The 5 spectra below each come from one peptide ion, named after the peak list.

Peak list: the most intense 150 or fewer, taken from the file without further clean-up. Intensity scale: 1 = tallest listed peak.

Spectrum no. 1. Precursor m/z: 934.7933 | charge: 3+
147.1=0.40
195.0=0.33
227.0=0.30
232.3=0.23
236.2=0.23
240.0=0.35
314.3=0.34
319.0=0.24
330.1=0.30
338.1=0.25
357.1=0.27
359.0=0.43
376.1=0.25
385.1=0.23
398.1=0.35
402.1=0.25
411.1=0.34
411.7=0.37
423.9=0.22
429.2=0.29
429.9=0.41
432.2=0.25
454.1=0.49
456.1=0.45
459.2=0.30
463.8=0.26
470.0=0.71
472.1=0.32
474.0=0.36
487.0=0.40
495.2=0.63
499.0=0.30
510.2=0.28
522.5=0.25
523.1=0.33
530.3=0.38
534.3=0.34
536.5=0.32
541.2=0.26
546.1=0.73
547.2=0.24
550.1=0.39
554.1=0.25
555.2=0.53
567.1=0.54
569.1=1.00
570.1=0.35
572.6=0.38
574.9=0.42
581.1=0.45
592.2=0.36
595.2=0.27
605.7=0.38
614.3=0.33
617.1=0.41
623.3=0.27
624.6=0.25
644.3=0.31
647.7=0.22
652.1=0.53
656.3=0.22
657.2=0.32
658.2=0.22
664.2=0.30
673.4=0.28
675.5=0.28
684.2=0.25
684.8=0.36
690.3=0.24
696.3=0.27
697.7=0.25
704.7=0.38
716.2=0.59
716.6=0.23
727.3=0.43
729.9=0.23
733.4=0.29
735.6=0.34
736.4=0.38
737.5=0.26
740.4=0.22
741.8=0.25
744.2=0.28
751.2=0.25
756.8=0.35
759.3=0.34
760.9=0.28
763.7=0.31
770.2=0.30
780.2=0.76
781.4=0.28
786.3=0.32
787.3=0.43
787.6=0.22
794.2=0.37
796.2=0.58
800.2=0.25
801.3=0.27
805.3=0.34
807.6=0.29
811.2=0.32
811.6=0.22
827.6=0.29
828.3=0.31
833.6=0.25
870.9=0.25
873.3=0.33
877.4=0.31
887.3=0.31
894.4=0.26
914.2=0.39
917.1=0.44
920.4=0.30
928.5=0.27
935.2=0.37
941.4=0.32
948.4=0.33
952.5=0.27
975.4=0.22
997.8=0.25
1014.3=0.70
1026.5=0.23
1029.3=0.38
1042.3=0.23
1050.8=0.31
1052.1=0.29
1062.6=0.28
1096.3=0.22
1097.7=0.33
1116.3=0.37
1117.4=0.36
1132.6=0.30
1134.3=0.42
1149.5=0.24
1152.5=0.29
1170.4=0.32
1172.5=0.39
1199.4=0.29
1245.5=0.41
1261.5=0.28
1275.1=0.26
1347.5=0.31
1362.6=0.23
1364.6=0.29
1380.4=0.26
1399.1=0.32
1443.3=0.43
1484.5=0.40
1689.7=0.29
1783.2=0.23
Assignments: 147.1 = y1 +K, 459.2 = y4 +NVV, 546.1 = y5 +S, 423.9 = y7^2+ +NW, 1132.6 = y10 +ANT, 1261.5 = y11 +E, 1362.6 = y12 +T, 470.0 = b4, 569.1 = b5 +V, 716.2 = b6 +M(ox), 787.3 = b7 +A, 1014.3 = b9 +NL, 664.2 = b12^2+ +EAI, 928.5 = b17^2+, 1172.5 = b21^2+, 195.0 = b2-H2O, 547.2 = y5 M+1, 570.1 = b5 M+1
Call: (pyro)-QTEQVM(ox)ANLEAILTEANTNWSNVVK
Confidence: 90%
Modified residues: cyclisation to pyroglutamate on the N-terminus and oxidation on M6
Precursor error: +1.4 ppm
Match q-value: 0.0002
Species: Trichodesmium erythraeum
Measured neutral mass: 2801.358 Da

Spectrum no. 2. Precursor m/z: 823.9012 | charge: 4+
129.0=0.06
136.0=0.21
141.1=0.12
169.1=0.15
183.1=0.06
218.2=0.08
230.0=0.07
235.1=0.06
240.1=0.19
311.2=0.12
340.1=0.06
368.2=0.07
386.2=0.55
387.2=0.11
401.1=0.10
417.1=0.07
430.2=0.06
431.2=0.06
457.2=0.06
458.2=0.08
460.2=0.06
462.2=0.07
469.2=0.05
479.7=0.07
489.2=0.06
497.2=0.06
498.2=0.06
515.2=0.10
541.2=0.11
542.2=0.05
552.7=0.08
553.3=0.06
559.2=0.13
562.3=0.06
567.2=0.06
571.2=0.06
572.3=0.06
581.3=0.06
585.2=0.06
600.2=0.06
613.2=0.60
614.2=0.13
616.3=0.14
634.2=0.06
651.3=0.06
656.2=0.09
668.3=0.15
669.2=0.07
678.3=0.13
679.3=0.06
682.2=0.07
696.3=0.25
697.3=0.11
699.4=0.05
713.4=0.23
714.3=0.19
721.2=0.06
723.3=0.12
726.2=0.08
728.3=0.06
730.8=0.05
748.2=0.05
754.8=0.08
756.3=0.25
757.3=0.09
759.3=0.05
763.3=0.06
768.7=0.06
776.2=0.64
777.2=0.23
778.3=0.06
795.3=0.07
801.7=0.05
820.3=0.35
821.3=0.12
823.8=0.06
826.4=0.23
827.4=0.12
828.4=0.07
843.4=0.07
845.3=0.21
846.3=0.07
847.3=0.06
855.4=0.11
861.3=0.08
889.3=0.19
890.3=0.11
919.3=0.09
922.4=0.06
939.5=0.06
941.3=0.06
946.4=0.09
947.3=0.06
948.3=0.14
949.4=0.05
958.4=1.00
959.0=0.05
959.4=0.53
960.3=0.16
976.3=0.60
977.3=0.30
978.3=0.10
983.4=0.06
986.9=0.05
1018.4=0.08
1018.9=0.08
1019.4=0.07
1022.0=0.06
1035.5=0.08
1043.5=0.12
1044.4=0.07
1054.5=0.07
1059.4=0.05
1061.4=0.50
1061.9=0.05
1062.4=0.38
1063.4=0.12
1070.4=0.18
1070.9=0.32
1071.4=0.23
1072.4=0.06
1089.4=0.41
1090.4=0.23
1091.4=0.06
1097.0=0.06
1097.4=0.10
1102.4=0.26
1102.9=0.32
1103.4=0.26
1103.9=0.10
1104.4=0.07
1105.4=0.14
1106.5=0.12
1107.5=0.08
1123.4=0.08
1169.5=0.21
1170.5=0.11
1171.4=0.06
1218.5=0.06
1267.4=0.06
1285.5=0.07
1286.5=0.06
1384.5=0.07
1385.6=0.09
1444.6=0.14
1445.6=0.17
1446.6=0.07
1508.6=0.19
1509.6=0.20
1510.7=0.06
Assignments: 218.2 = y2 +AK, 386.2 = y4 +PA, 515.2 = y5 +E, 616.3 = y6 +T, 763.3 = y7 +M(ox), 820.3 = y8 +G, 919.3 = y9 +V, 460.2 = y9^2+, 1169.5 = y11 +SY, 1508.6 = y14 +PEI, 1018.4 = y19^2+, 1102.9 = y21^2+ +PA, 401.1 = b3 +DRE, 613.2 = b5 +PD, 776.2 = b6 +Y, 889.3 = b7 +L, 976.3 = b8 +S, 1089.4 = b9 +I, 941.3 = b17^2+, 129.0 = y1-H2O, 368.2 = y4-H2O, 497.2 = y5-H2O, 958.4 = b8-H2O, 1071.4 = b9-H2O, 861.3 = a7, 136.0 = imm(Y), 387.2 = y4 M+1, 614.2 = b5 M+1, 777.2 = b6 M+1, 821.3 = y8 M+1, 890.3 = b7 M+1, 977.3 = b8 M+1, 1090.4 = b9 M+1, 1170.5 = y11 M+1, 1509.6 = y14 M+1
Call: DREPDYLSIPAAAFTHPEISYVGM(ox)TEPAAK
Confidence: 99%
Modified residues: oxidation on M24
Precursor error: -0.0 ppm
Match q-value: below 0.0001
Species: Trichodesmium erythraeum
Measured neutral mass: 3291.576 Da

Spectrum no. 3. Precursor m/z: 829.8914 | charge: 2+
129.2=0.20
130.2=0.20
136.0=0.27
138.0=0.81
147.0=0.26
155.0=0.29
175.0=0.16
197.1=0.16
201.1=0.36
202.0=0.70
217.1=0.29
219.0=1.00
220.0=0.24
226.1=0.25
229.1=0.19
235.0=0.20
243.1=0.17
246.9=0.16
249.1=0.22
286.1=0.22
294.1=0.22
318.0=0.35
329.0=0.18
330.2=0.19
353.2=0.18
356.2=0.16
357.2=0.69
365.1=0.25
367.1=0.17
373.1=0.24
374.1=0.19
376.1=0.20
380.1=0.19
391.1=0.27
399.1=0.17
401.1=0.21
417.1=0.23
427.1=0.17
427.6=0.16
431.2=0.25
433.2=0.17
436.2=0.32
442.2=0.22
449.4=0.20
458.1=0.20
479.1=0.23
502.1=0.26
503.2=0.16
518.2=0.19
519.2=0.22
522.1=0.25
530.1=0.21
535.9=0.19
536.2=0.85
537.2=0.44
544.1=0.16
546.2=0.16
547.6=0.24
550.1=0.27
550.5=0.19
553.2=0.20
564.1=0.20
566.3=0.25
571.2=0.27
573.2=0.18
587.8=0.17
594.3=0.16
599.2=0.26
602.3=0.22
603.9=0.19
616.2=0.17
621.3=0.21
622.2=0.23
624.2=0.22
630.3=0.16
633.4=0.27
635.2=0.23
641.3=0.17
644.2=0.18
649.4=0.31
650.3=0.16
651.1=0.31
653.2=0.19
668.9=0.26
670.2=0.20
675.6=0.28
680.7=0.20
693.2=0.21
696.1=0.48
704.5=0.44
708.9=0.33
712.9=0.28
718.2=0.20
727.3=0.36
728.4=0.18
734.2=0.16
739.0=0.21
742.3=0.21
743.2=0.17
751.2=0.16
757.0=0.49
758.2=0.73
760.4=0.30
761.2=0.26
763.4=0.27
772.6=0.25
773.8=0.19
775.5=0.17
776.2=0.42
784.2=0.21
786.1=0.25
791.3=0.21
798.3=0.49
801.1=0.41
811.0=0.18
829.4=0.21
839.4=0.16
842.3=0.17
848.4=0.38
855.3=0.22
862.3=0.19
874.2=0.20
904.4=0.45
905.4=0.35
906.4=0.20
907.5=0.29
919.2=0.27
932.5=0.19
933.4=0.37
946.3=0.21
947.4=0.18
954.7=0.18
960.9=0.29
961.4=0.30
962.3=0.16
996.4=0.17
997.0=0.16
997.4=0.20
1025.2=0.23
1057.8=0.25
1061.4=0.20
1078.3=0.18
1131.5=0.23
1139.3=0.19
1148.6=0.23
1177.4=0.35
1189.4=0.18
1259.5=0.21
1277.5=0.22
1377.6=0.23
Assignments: 147.0 = y1 +K, 294.1 = y2 +F, 365.1 = y3 +A, 479.1 = y4 +N, 536.2 = y5 +G, 649.4 = y6 +L, 996.4 = y9 +SM(ox)L, 219.0 = b2 +AM(ox), 318.0 = b3 +V, 518.2 = y5-H2O, 201.1 = b2-H2O, 635.2 = a6, 650.3 = y6 M+1
Call: AM(ox)VESESM(ox)LLGNAFK
Confidence: 90%
Modified residues: oxidation on M2 and oxidation on M8
Precursor error: -0.5 ppm
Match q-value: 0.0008
Species: Trichodesmium erythraeum
Measured neutral mass: 1657.768 Da

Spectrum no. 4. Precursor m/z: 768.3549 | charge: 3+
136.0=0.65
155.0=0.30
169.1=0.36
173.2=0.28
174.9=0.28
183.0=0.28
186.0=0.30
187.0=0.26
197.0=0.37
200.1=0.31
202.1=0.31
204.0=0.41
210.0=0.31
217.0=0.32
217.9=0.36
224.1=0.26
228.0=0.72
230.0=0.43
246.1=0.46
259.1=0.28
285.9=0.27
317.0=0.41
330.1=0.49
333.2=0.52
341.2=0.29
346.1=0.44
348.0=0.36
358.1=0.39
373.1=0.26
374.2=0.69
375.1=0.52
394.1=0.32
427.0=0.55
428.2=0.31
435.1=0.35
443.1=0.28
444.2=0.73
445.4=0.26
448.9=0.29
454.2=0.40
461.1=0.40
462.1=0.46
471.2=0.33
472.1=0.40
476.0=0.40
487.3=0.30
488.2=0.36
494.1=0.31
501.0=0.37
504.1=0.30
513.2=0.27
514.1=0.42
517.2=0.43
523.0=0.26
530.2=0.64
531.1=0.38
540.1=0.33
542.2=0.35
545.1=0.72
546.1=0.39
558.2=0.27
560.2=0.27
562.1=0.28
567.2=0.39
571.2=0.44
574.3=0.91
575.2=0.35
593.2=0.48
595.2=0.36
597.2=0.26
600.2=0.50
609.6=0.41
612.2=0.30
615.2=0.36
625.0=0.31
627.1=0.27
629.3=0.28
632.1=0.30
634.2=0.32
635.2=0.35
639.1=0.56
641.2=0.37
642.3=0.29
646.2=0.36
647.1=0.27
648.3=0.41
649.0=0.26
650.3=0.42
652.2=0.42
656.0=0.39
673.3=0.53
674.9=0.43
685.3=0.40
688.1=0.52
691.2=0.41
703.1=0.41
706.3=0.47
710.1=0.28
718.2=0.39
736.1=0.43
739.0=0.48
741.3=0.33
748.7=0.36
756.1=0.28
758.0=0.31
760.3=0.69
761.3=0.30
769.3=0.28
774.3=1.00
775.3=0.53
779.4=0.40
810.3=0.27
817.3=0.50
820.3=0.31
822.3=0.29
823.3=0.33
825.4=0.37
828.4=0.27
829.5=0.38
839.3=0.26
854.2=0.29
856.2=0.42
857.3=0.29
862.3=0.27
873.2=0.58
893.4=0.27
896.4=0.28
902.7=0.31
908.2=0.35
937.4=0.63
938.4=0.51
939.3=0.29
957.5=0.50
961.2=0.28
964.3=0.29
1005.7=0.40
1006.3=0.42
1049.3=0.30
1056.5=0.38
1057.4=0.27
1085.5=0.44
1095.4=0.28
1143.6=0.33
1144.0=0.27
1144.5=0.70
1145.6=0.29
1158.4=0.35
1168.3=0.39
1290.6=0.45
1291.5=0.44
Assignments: 204.0 = y2 +GK, 333.2 = y3 +E, 461.1 = y4 +Q, 574.3 = y5 +L, 673.3 = y6 +V, 774.3 = y7 +T, 937.4 = y8 +Y, 593.2 = y10^2+ +TF, 650.3 = y11^2+ +N, 829.5 = y14^2+ +NLM, 444.2 = b4, 646.2 = b6 +SD, 760.3 = b7 +N, 873.2 = b8 +L, 443.1 = y4-H2O, 513.2 = b5-H2O, 186.0 = a2 or y2-H2O, 136.0 = imm(Y), 445.4 = b4 M+1, 575.2 = y5 M+1, 761.3 = b7 M+1, 775.3 = y7 M+1
Call: VNDDSDNLMNTFYTVLQEGK
Confidence: 99%
Modified residues: none
Precursor error: +0.2 ppm
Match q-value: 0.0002
Species: Trichodesmium erythraeum
Measured neutral mass: 2302.043 Da

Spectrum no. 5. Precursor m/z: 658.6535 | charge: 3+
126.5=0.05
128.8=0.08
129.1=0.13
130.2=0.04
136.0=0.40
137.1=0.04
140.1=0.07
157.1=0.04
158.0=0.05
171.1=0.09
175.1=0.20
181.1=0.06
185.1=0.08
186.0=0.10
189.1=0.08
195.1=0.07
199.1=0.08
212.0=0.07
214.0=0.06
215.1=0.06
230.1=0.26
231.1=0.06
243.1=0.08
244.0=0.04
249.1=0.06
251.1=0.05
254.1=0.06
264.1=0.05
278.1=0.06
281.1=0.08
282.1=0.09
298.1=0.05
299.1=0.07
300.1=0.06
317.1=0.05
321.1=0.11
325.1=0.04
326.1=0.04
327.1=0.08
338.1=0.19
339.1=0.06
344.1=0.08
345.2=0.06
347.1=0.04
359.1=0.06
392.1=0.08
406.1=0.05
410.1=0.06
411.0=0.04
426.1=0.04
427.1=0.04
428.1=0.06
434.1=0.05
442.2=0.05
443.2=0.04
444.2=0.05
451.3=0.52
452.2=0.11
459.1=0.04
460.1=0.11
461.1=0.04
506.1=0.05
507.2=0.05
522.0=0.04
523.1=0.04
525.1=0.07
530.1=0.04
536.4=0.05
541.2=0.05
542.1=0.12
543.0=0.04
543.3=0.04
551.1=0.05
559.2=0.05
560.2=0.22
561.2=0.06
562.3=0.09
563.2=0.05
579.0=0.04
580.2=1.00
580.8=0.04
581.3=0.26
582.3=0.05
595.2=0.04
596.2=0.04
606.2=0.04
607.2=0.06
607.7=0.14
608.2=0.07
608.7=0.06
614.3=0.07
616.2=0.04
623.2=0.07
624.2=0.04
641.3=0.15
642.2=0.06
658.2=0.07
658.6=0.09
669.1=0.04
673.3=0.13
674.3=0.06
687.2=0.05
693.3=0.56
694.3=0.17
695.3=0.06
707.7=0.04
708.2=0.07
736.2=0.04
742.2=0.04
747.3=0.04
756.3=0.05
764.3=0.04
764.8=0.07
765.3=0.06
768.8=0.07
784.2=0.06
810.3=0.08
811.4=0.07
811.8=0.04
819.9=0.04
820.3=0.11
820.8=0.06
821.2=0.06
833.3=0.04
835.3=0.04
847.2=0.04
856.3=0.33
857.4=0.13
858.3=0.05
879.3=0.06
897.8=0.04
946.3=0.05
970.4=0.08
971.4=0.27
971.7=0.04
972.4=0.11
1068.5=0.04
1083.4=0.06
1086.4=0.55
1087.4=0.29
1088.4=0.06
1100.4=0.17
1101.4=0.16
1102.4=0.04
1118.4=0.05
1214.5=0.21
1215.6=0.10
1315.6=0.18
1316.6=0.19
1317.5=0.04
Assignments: 175.1 = y1 +R, 338.1 = y2 +Y, 451.3 = y3 +L, 580.2 = y4 +E, 693.3 = y5 +L, 856.3 = y6 +Y, 971.4 = y7 +D, 1086.4 = y8 +D, 1214.5 = y9 +K, 607.7 = y9^2+, 1315.6 = y10 +T, 707.7 = y11^2+ +V, 764.8 = y12^2+ +N, 879.3 = y14^2+ +TQ, 1118.4 = b10, 321.1 = y2-NH3, 562.3 = y4-H2O, 199.1 = b2-H2O, 428.1 = b4-H2O, 542.1 = b5-H2O, 1100.4 = b10-H2O, 189.1 = a2, 560.2 = b5 or b10^2+, 641.3 = b6-H2O or b11^2+, 820.3 = y13-NH3^2+ or y13-H2O^2+, 136.0 = imm(Y), 452.2 = y3 M+1, 543.0 = b5-H2O M+1, 694.3 = y5 M+1, 857.4 = y6 M+1, 1087.4 = y8 M+1, 1215.6 = y9 M+1
Call: ESTQNVTKDDYLELYR
Confidence: 99%
Modified residues: none
Precursor error: +0.4 ppm
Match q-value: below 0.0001
Species: Trichodesmium erythraeum
Measured neutral mass: 1972.939 Da

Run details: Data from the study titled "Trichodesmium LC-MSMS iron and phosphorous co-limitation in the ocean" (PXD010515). Sampled organism(s): Trichodesmium erythraeum IMS101. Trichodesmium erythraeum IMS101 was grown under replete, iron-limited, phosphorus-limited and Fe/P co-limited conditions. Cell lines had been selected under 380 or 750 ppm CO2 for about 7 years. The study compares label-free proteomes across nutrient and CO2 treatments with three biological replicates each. Sample conditions: strain: IMS101. The proteins underwent trypsin digestion. Mass spectrometer used: Orbitrap Fusion. Fragments were measured at unit resolution, so match them within 0.5 m/z.